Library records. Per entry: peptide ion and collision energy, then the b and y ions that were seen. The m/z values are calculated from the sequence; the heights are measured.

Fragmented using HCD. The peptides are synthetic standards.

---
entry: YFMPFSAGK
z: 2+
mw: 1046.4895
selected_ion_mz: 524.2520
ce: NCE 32
mass_to_charge: [147.113, 204.134, 275.171, 303.666, 311.139, 362.203, 369.186, 509.272, 606.325, 737.365, 884.433]
y: [3, 5, 8, 10, 56, 21, 3, 9, 100, 61, 14]
ion: ["y(1)+", "y(2)+", "y(3)+", "y(6)++", "b(2)+", "y(4)+", "y(7)++", "y(5)+", "y(6)+", "y(7)+", "y(8)+"]

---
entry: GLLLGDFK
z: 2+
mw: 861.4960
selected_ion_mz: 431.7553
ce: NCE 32
mass_to_charge: [147.113, 171.113, 284.197, 294.181, 409.208, 466.230, 579.314, 692.398]
y: [20, 49, 25, 100, 10, 68, 88, 70]
ion: ["y(1)+", "b(2)+", "b(3)+", "y(2)+", "y(3)+", "y(4)+", "y(5)+", "y(6)+"]

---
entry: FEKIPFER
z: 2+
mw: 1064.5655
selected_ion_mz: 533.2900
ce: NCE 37
mass_to_charge: [175.119, 274.645, 277.118, 304.162, 395.235, 405.213, 451.230, 518.297, 548.283, 661.367, 789.462, 918.504]
y: [26, 3, 7, 1, 4, 3, 2, 12, 100, 28, 25, 6]
ion: ["y(1)+", "y(4)++", "b(2)+", "y(2)+", "y(6)++", "b(3)+", "y(3)+", "b(4)+", "y(4)+", "y(5)+", "y(6)+", "y(7)+"]

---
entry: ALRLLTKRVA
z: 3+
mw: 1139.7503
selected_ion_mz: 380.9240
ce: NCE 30
mass_to_charge: [171.118, 185.128, 227.660, 237.163, 284.202, 287.687, 334.726, 341.230, 344.229, 345.224, 400.771, 454.314, 473.319, 476.824, 478.822, 526.359, 535.364, 567.398, 574.367, 668.445, 687.451, 800.535]
y: [7, 6, 5, 4, 2, 17, 2, 47, 3, 29, 2, 55, 73, 8, 50, 11, 90, 28, 100, 2, 10, 4]
ion: ["b(3)++", "b(2)+", "b(4)++", "y(4)++", "b(5)++", "y(5)++", "b(6)++", "b(3)+", "y(6)++", "y(3)+", "y(7)++", "b(4)+", "y(4)+", "b(8)++", "y(8)++", "b(9)++", "y(9)++", "b(5)+", "y(5)+", "b(6)+", "y(6)+", "y(7)+"]

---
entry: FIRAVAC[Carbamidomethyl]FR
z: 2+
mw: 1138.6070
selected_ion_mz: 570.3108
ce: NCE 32
mass_to_charge: [175.119, 261.160, 322.187, 409.721, 417.261, 440.235, 482.218, 496.777, 553.255, 587.366, 652.324, 658.404, 723.361, 818.434, 879.462, 965.503]
y: [65, 24, 10, 4, 31, 24, 9, 14, 48, 23, 40, 36, 100, 44, 2, 21]
ion: ["y(1)+", "b(2)+", "y(2)+", "b(7)++", "b(3)+", "y(7)++", "y(3)+", "y(8)++", "y(4)+", "b(5)+", "y(5)+", "b(6)+", "y(6)+", "b(7)+", "y(7)+", "b(8)+"]

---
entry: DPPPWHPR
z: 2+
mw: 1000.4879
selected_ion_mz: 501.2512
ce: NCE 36
mass_to_charge: [175.119, 213.087, 272.172, 298.159, 310.140, 346.685, 395.211, 409.231, 443.738, 595.310, 692.363, 789.415]
y: [24, 23, 20, 2, 13, 39, 93, 19, 25, 15, 99, 100]
ion: ["y(1)+", "b(2)+", "y(2)+", "y(4)++", "b(3)+", "y(5)++", "y(6)++", "y(3)+", "y(7)++", "y(4)+", "y(5)+", "y(6)+"]

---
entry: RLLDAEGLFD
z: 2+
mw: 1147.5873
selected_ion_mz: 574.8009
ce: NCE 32
mass_to_charge: [134.045, 281.113, 349.695, 378.206, 383.277, 498.303, 569.341, 698.383, 755.405, 868.489, 1015.557]
y: [5, 62, 6, 6, 2, 12, 6, 9, 71, 100, 3]
ion: ["y(1)+", "y(2)+", "b(6)++", "b(7)++", "b(3)+", "b(4)+", "b(5)+", "b(6)+", "b(7)+", "b(8)+", "b(9)+"]

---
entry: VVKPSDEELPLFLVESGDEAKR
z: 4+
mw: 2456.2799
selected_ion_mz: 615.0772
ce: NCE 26
mass_to_charge: [175.119, 199.144, 378.200, 442.722, 446.212, 487.596, 495.746, 499.264, 525.291, 547.790, 552.288, 625.822, 675.342, 682.364, 711.023, 730.891, 753.722, 755.393, 762.374, 786.744, 787.433, 851.954, 884.436, 891.417, 990.485, 997.520, 1066.031, 1103.569, 1250.638]
y: [2, 4, 1, 7, 3, 52, 5, 4, 4, 2, 7, 21, 3, 8, 2, 100, 11, 3, 4, 4, 7, 2, 29, 5, 3, 12, 3, 2, 1]
ion: ["y(1)+", "b(2)+", "b(7)++", "b(8)++", "y(8)++", "y(13)+++", "y(9)++", "b(9)++", "y(14)+++", "b(10)++", "y(10)++", "y(11)++", "y(6)+", "y(12)++", "y(19)+++", "y(13)++", "y(20)+++", "b(7)+", "y(7)+", "y(21)+++", "y(14)++", "y(15)++", "b(8)+", "y(8)+", "y(9)+", "b(9)+", "y(19)++", "y(10)+", "y(11)+"]

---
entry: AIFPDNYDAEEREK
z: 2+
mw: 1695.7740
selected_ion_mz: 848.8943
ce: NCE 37
mass_to_charge: [147.113, 185.128, 276.155, 332.197, 432.257, 438.707, 520.238, 544.277, 561.299, 577.260, 634.773, 683.299, 690.342, 756.834, 761.379, 876.406, 1039.469, 1136.490, 1153.512, 1268.539, 1365.592, 1512.660]
y: [5, 86, 4, 5, 28, 2, 3, 8, 45, 9, 8, 40, 19, 9, 100, 60, 32, 14, 54, 38, 68, 9]
ion: ["y(1)+", "b(2)+", "y(2)+", "b(3)+", "y(3)+", "y(7)++", "y(8)++", "b(5)+", "y(4)+", "y(9)++", "y(10)++", "y(11)++", "y(5)+", "y(12)++", "y(6)+", "y(7)+", "y(8)+", "b(10)+", "y(9)+", "y(10)+", "y(11)+", "y(12)+"]

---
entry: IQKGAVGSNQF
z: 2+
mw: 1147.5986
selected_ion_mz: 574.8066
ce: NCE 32
mass_to_charge: [166.086, 242.150, 294.145, 370.245, 408.188, 427.266, 428.238, 492.267, 495.220, 498.303, 552.241, 597.372, 651.310, 654.393, 741.425, 779.368, 855.468, 907.463, 983.527, 1035.522]
y: [51, 100, 31, 10, 8, 10, 33, 17, 4, 42, 12, 78, 17, 17, 29, 4, 45, 62, 15, 12]
ion: ["y(1)+", "b(2)+", "y(2)+", "b(3)+", "y(3)+", "b(4)+", "b(9)++", "b(10)++", "y(4)+", "b(5)+", "y(5)+", "b(6)+", "y(6)+", "b(7)+", "b(8)+", "y(8)+", "b(9)+", "y(9)+", "b(10)+", "y(10)+"]